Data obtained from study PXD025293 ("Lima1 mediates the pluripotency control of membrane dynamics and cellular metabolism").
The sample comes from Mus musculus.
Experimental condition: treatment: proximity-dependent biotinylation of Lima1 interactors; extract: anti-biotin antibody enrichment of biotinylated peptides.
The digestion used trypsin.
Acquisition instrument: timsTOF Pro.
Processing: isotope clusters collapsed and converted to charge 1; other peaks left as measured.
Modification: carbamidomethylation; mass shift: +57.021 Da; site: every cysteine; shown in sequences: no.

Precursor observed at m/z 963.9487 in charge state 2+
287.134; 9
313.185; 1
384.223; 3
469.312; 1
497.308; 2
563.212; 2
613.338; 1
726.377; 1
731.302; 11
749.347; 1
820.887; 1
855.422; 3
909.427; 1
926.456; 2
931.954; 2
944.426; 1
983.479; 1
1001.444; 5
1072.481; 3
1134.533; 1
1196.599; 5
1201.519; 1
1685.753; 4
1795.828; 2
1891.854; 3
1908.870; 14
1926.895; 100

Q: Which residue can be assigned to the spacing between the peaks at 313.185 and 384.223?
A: Difference 71.038, in line with alanine (A) (residue mass 71.037).

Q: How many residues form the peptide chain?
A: Number of residues: 19.

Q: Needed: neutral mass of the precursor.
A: The expression (m/z − 1.00728) × 2 evaluates to 1925.883 Da.

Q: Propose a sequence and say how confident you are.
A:
* LQAALDNEAGGRPAM[+15.9949]EPGN (prob. 99%)

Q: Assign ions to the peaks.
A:
m/z 287.134: y3
m/z 313.185: b3
m/z 384.223: b4
m/z 469.312: a5
m/z 497.308: b5
m/z 563.212: y5
m/z 726.377: b7
m/z 731.302: y7
m/z 820.887: b16 2+
m/z 855.422: b8
m/z 909.427: b9-NH3
m/z 926.456: b9
m/z 931.954: precursor-CH4SO 2+
m/z 944.426: y9
m/z 983.479: b10
m/z 1001.444: y10
m/z 1072.481: y11
m/z 1196.599: b12
m/z 1201.519: y12
m/z 1685.753: y17
m/z 1926.895: precursor

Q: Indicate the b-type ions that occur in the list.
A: b3, b4, b5, b7, b8, b9, b10, b12 and b16.

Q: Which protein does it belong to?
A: Heterogeneous nuclear ribonucleoprotein U (Hnrnpu, Q8VEK3), residues 38 to 56.